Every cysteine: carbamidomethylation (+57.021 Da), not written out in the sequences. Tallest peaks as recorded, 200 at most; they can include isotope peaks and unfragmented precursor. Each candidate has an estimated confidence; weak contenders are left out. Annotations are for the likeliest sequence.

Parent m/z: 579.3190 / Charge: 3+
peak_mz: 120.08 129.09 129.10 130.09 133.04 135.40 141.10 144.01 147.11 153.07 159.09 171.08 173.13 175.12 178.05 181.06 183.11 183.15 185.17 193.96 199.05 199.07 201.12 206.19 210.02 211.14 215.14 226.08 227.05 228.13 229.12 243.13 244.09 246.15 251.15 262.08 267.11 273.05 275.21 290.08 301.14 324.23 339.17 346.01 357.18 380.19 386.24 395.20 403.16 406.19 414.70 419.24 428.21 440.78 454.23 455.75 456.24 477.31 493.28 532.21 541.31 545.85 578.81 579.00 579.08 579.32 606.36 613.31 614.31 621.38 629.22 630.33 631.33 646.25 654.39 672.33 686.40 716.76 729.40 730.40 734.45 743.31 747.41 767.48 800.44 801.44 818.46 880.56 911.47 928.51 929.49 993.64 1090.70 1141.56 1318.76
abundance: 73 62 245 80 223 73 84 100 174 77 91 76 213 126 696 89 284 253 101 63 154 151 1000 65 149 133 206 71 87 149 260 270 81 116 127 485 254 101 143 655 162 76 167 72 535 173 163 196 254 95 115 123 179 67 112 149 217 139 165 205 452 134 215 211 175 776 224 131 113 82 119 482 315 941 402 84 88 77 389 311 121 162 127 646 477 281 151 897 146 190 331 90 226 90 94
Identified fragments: y1 at 147.11 | y2 at 275.21 | y4 at 541.31 | y5 at 654.39 | y6 at 767.48 | y7 at 880.56 | y7++ at 440.78 | y8 at 993.64 | y9 at 1090.70 | y9++ at 545.85 | b2 at 290.08 | b3 at 403.16 | b4 at 532.21 | b5 at 646.25 | b6 at 743.31 | y1-H2O at 129.10 | y1-NH3 at 130.09 | y3-H2O at 386.24 | b5-NH3 at 629.22 | a1 at 133.04 | a2 at 262.08 | precursor+++ at 579.32 | internal PII at 324.23 | internal LEN-H2O at 339.17 | internal LEN at 357.18 | internal IHE at 380.19 | internal HEK at 395.20 | internal LENP at 454.23 | internal ILIH at 477.31 | internal LIHE at 493.28
Potential peptides:
1) CELENPIILIHEKK	confident
Modified residues: only the fixed ones | Calculated monoisotopic mass: 1734.9338 Da | Error: +0.8 ppm | Share of listed intensity explained: 43% | Bonds covered: 11 of 13 | Order taken from the database: C1-E2, H11-E12

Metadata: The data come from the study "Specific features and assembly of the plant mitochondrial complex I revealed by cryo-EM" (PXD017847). The sample is from Brassica oleracea var. botrytis. Source instrument: Q Exactive.